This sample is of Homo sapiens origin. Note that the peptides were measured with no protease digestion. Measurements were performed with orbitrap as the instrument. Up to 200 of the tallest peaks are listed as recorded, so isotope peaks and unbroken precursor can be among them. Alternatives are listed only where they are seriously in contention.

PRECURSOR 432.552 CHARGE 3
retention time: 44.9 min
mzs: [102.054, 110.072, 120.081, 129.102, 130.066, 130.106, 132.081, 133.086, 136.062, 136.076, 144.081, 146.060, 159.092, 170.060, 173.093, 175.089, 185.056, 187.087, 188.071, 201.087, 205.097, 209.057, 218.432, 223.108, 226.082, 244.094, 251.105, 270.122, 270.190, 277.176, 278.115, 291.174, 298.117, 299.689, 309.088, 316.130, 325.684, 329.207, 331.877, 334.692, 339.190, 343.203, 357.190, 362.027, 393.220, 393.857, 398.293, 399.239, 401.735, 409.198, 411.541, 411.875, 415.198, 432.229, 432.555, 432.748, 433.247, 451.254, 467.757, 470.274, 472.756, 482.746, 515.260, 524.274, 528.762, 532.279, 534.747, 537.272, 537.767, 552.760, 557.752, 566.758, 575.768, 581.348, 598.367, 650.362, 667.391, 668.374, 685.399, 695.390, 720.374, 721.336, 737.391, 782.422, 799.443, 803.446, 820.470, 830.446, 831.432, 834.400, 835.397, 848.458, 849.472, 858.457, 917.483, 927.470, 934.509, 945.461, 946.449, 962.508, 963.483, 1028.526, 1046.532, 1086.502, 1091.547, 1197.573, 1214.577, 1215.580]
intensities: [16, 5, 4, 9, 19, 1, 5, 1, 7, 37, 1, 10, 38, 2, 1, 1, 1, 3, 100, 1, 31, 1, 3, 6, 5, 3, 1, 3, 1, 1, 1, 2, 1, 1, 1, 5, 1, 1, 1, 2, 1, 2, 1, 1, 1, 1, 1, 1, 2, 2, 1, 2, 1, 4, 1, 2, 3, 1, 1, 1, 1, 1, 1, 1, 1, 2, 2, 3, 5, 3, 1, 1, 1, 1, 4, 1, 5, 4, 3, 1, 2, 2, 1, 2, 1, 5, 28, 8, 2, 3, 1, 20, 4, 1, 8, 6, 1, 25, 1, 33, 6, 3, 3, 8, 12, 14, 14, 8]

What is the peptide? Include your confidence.
KLRAESYNEW
How sure: 0.99

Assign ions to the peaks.
102.054,Imm-E
136.076,Imm-Y
159.092,Imm-W
173.093,internal-AE-CO
187.087,y(1)-H2O
201.087,internal-AE
205.097,y(1)
226.082,internal-NE-H2O
244.094,internal-NE
270.190,internal-LR
278.115,internal-YN
291.174,b(5)-NH3^2+
299.689,b(5)^2+
316.130,y(2)-H2O
334.692,b(6)-NH3^2+
343.203,b(6)^2+
357.190,internal-RAE
470.274,internal-LRAE
472.756,b(8)-H2O^2+
537.272,b(9)-H2O^2+
537.767,b(9)-NH3^2+
598.367,b(5)
667.391,b(6)-H2O
668.374,b(6)-NH3
685.399,b(6)
820.470,a(7)
830.446,b(7)-H2O
831.432,b(7)-NH3
848.458,b(7)
934.509,a(8)
962.508,b(8)
1091.547,b(9)

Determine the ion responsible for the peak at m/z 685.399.
You are looking at b(6) at m/z 685.399, which corresponds to the first 6 residues (KLRAES), charge 1+.

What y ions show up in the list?
y1.

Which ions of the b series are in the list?
b5, b6, b7, b8 and b9.